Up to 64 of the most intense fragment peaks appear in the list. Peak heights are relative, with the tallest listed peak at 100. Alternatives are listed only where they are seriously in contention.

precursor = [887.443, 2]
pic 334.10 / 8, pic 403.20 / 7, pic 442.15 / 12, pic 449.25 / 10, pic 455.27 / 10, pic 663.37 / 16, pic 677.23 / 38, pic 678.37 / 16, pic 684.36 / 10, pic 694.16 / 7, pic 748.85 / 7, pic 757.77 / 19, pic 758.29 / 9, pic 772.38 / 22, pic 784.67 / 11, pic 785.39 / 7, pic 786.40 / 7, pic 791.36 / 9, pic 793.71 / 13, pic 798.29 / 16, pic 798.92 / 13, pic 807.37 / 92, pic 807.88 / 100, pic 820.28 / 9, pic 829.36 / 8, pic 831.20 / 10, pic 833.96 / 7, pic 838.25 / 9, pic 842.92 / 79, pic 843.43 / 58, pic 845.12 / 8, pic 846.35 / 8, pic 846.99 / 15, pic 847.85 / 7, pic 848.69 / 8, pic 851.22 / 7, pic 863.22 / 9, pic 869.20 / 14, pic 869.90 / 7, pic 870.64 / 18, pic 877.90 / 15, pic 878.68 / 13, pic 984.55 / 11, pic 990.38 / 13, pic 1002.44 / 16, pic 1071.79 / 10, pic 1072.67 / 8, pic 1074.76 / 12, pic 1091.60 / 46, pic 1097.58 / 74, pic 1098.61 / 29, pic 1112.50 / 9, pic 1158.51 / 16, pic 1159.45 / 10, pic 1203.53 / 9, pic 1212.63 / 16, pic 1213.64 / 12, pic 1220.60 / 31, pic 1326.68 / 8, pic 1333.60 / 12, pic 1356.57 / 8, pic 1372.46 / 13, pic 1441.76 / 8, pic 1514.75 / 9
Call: FWDLDPEVRPTSAVAA (0.99)
Chemical formula: C81H120N20O25
Calculated monoisotopic mass: 1772.8733 Da
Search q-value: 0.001
From protein: Apolipoprotein C-III (APOC3, P02656)
Location: 84-99
Taxon: Homo sapiens
Observed mass: 1772.871 Da
Annotation:
* 334.10 = b2
* 449.25 = b3
* 663.37 = y13^2
* 677.23 = b5
* 678.37 = b5 isotope
* 748.85 = b13-H2O^2
* 772.38 = y8
* 807.88 = b14^2
* 833.96 = b15-H2O^2
* 842.92 = b15^2
* 1002.44 = b8
* 1097.58 = y11
* 1098.61 = y11 isotope
* 1158.51 = b9
* 1159.45 = b9 isotope
* 1212.63 = y12
* 1213.64 = y12 isotope
* 1356.57 = b11
* 1514.75 = b13

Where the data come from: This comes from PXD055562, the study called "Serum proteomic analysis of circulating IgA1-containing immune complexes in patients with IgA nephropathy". Taxon: Homo sapiens. Digest: trypsin. The data come from LTQ Orbitrap Velos. Fragment m/z values are accurate only to about 0.5.